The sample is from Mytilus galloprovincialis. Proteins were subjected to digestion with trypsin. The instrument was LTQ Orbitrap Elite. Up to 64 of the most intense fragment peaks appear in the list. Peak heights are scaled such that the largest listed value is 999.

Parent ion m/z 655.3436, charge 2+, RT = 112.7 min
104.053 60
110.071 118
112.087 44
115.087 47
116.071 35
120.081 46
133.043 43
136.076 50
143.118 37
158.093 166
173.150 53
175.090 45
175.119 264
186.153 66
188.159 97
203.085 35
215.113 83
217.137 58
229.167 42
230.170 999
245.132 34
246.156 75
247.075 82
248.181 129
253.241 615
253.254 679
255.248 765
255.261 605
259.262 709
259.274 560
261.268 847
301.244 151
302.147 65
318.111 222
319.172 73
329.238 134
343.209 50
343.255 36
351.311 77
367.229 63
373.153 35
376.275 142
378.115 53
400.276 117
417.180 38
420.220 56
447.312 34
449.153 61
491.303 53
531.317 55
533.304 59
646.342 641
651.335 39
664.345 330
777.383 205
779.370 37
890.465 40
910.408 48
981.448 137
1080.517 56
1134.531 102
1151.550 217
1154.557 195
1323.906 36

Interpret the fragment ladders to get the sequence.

Precursor at m/z 655.3436 and 2+, hence neutral mass 1308.673 Da.

From the C-terminus, the y series, with water plus one proton (19.018) as its origin:
y1 175.119: +156.101 = R
y3 319.172: +144.053 = possibly G + S
y4 420.220: +101.048 = T
y5 533.304: +113.084 = L/I
y6 664.345: +131.041 = M
y7 779.370: +115.025 = D
y8 910.408: +131.038 = M
y9 981.448: +71.040 = A
Step from the last y ion to MH+: 328.23 = V with the terminal +229.16

b series, reading in from the N-terminus, initial value a proton (1.007):
b1 329.238: +328.231 = V with the terminal +229.16
b2 400.276: +71.038 = A
b3 531.317: +131.041 = M
b4 646.342: +115.025 = D
b5 777.383: +131.041 = M
b6 890.465: +113.082 = L/I

The steps fix (tmt)-VAMDMLT{144.053}R, where a mass stands for residues that they leave open. Read L as L or I.

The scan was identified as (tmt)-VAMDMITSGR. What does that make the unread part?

144.053: SG, 144.053 by calculation
Whole peptide: calculated 1308.673 Da, measured 1308.673.

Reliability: 99%
Fragment matches: Imm-M 104.053, Imm-R-NH3 112.087, y1-NH3 158.093, y1 175.119, y2-NH3 215.113, tag ion 230.170, a1 301.244, y3-NH3 302.147, internal AMD 318.111, y3 319.172, b1 329.238, internal MDM 378.115, b2 400.276, y4 420.220, internal AMDM 449.153, b3 531.317, y5 533.304, b4 646.342, y6 664.345, b5 777.383, y7 779.370, b6 890.465, y8 910.408, y9 981.448